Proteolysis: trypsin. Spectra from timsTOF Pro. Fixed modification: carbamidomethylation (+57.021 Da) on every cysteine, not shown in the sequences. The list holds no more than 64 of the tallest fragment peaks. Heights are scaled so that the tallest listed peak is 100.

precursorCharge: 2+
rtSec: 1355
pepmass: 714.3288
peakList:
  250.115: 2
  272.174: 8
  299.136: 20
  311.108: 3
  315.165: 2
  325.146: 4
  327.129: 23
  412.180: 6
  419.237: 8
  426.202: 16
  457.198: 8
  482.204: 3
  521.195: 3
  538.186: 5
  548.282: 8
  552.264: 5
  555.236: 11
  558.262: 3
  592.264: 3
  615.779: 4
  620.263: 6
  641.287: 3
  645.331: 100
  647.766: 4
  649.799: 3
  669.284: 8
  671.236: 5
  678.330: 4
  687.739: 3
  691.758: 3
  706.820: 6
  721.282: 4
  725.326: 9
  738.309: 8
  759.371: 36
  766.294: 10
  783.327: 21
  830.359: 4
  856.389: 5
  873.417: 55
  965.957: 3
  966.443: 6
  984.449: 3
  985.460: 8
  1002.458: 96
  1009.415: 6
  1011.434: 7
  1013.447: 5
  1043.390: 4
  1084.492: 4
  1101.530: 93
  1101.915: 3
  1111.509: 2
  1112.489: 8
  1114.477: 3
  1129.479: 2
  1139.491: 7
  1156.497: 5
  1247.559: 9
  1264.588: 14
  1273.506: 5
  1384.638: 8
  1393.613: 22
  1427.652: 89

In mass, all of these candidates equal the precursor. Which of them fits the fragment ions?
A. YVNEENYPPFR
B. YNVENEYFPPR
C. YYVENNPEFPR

YYVENNPEFPR, option C.

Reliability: 99%
Peak assignments:
272.174 y2
299.136 a2
327.129 b2
419.237 y3
426.202 b3
457.198 internal VENN
548.282 y4
555.236 b4
641.287 a5
645.331 y5
669.284 b5
759.371 y6
766.294 b6-NH3
783.327 b6
856.389 y7-NH3
873.417 y7
984.449 y8-H2O
1002.458 y8
1009.415 b8
1084.492 y9-NH3
1101.530 y9
1156.497 b9
1247.559 y10-NH3
1264.588 y10
1427.652 precursor